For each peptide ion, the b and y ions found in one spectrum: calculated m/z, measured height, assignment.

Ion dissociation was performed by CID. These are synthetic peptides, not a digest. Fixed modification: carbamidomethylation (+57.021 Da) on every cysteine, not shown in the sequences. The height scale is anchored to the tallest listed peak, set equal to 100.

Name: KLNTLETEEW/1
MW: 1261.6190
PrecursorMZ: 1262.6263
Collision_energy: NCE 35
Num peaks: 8
570.361 8 b(5)
699.404 21 b(6)
800.451 15 b(7)
907.404 2 y(7)
929.494 51 b(8)
1021.447 1 y(8)
1058.536 100 b(9)
1134.531 2 y(9)

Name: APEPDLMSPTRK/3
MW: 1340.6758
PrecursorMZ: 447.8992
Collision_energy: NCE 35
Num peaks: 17
169.097 10 b(2)
251.161 10 y(4)^2+
294.677 24 y(5)^2+
298.140 10 b(3)
360.197 14 y(6)^2+
404.262 3 y(3)
416.739 38 y(7)^2+
474.253 10 y(8)^2+
501.314 24 y(4)
510.219 10 b(5)
522.779 76 y(9)^2+
587.300 100 y(10)^2+
588.346 24 y(5)
598.292 3 b(11)^2+
623.304 17 b(6)
635.827 62 y(11)^2+
754.344 10 b(7)

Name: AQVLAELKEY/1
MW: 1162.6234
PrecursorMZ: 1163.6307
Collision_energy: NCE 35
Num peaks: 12
412.255 3 b(4)
439.219 4 y(3)
483.293 3 b(5)
552.303 10 y(4)
612.335 21 b(6)
681.345 5 y(5)
725.419 36 b(7)
752.383 6 y(6)
853.514 7 b(8)
865.467 5 y(7)
964.535 42 y(8)
982.557 100 b(9)

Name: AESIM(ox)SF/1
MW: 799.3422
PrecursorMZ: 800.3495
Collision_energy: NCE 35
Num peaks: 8
288.119 3 b(3)
400.154 100 y(3)
401.203 12 b(4)
513.238 20 y(4)
548.238 59 b(5)
600.270 73 y(5)
635.271 75 b(6)
729.312 1 y(6)

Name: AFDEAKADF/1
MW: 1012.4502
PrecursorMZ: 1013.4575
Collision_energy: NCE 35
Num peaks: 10
334.140 7 b(3)
463.182 8 b(4)
480.245 16 y(4)
534.219 26 b(5)
551.282 13 y(5)
662.314 19 b(6)
680.325 12 y(6)
733.352 74 b(7)
795.352 10 y(7)
848.378 100 b(8)

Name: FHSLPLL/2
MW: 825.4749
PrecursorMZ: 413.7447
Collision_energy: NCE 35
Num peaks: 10
132.102 21 y(1)
245.186 3 y(2)
285.135 5 b(2)
291.655 3 b(5)^2+
342.239 16 y(3)
348.197 15 b(6)^2+
372.167 1 b(3)
485.251 13 b(4)
582.303 4 b(5)
695.388 100 b(6)

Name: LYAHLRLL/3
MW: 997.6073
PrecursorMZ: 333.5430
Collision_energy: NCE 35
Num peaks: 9
243.129 3 b(4)^2+
277.155 4 b(2)
326.219 8 y(5)^2+
361.737 41 y(6)^2+
377.722 2 b(6)^2+
401.287 1 y(3)
434.264 1 b(7)^2+
443.269 100 y(7)^2+
514.371 5 y(4)

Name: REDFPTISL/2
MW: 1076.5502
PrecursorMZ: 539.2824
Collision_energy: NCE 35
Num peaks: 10
219.134 47 y(2)
332.218 6 y(3)
401.178 2 b(3)
430.219 12 b(7)^2+
473.735 90 b(8)^2+
530.318 24 y(5)
548.246 25 b(4)
746.347 15 b(6)
859.431 100 b(7)
946.463 12 b(8)

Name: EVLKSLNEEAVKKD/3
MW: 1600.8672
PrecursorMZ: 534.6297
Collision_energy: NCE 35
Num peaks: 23
229.118 3 b(2)
245.155 5 y(4)^2+
262.140 8 y(2)
280.674 8 y(5)^2+
342.202 3 b(3)
345.195 13 y(6)^2+
390.235 11 y(3)
409.716 8 y(7)^2+
457.253 8 b(8)^2+
466.738 11 y(8)^2+
470.297 5 b(4)
489.303 18 y(4)
523.280 100 y(9)^2+
557.329 3 b(5)
560.340 24 y(5)
566.796 16 y(10)^2+
630.843 26 y(11)^2+
670.413 11 b(6)
687.385 61 y(12)^2+
689.383 11 y(6)
734.922 29 b(13)^2+
818.425 5 y(7)
913.499 3 b(8)

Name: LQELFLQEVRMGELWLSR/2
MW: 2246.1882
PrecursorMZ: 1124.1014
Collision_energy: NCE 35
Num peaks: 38
371.193 20 b(3)
375.235 8 y(3)
484.277 18 b(4)
561.314 20 y(4)
574.306 8 y(9)^2+
623.840 22 y(10)^2+
631.345 12 b(5)
674.398 100 y(5)
694.374 4 b(11)^2+
722.884 4 b(12)^2+
744.429 16 b(6)
752.390 18 y(12)^2+
787.406 6 b(13)^2+
803.441 12 y(6)
808.932 35 y(13)^2+
843.948 10 b(14)^2+
860.462 45 y(7)
872.488 14 b(7)
882.467 18 y(14)^2+
936.987 10 b(15)^2+
939.009 43 y(15)^2+
991.503 69 y(8)
993.529 31 b(16)^2+
1001.530 12 b(8)
1003.530 35 y(16)^2+
1067.559 12 y(17)^2+
1100.599 35 b(9)
1147.604 10 y(9)
1246.672 41 y(10)
1256.700 33 b(10)
1375.715 10 y(11)
1387.740 14 b(11)
1444.762 29 b(12)
1503.774 8 y(12)
1573.804 55 b(13)
1616.858 8 y(13)
1686.888 18 b(14)
1763.926 2 y(14)

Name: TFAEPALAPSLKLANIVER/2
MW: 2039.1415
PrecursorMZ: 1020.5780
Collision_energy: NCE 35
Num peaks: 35
320.160 2 b(3)
403.230 2 y(3)
449.203 2 b(4)
516.314 3 y(4)
528.332 1 y(9)^2+
546.256 2 b(5)
613.843 1 b(12)^2+
617.293 2 b(6)
620.375 6 y(11)^2+
630.357 4 y(5)
655.893 2 y(12)^2+
701.394 7 y(6)
712.435 8 y(13)^2+
730.377 5 b(7)
747.954 1 y(14)^2+
796.480 69 y(15)^2+
801.414 9 b(8)
814.478 10 y(7)
861.001 7 y(16)^2+
896.520 12 y(17)^2+
898.467 1 b(9)
942.573 8 y(8)
970.054 2 y(18)^2+
985.499 1 b(10)
1055.657 2 y(9)
1098.583 2 b(11)
1142.689 3 y(10)
1239.742 100 y(11)
1310.779 37 y(12)
1339.762 2 b(13)
1410.799 2 b(14)
1423.863 7 y(13)
1494.900 4 y(14)
1591.953 17 y(15)
1866.037 1 b(18)

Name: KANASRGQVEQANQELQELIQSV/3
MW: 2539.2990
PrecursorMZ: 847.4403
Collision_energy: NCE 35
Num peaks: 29
314.680 4 b(6)^2+
333.177 5 y(3)
446.261 2 y(4)
456.754 3 b(9)^2+
521.275 3 b(10)^2+
559.345 1 y(5)
585.305 5 b(11)^2+
620.823 3 b(12)^2+
677.845 3 b(13)^2+
688.388 2 y(6)
741.874 8 b(14)^2+
806.395 7 b(15)^2+
813.433 2 b(8)
816.446 5 y(7)
862.937 5 b(16)^2+
926.967 7 b(17)^2+
929.530 2 y(8)
991.488 10 b(18)^2+
1041.544 1 b(10)
1048.030 44 b(19)^2+
1058.573 2 y(9)
1078.551 1 y(19)^2+
1104.572 100 b(20)^2+
1168.601 55 b(21)^2+
1169.602 12 b(11)
1171.091 2 y(21)^2+
1186.631 1 y(10)
1206.609 3 y(22)^2+
1212.117 1 b(22)^2+

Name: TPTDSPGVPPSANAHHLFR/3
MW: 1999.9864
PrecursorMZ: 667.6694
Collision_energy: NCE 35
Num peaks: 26
355.198 2 y(5)^2+
415.182 5 b(4)
435.271 2 y(3)
502.214 10 b(5)
572.330 4 y(4)
575.299 3 y(10)^2+
599.267 1 b(6)
623.826 100 y(11)^2+
656.289 11 b(7)
673.360 1 y(12)^2+
701.871 4 y(13)^2+
709.389 3 y(5)
715.339 2 b(15)^2+
750.397 67 y(14)^2+
755.357 9 b(8)
780.426 1 y(6)
783.868 1 b(16)^2+
793.913 17 y(15)^2+
840.410 1 b(17)^2+
851.426 9 y(16)^2+
852.410 3 b(9)
894.469 3 y(7)
901.950 13 y(17)^2+
913.945 2 b(18)^2+
1149.591 2 y(10)
1246.644 4 y(11)

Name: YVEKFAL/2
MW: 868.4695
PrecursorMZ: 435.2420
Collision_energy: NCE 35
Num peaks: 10
132.102 2 y(1)
203.139 1 y(2)
263.139 35 b(2)
369.695 3 b(6)^2+
392.182 3 b(3)
478.302 6 y(4)
607.345 100 y(5)
667.345 2 b(5)
706.413 6 y(6)
738.382 13 b(6)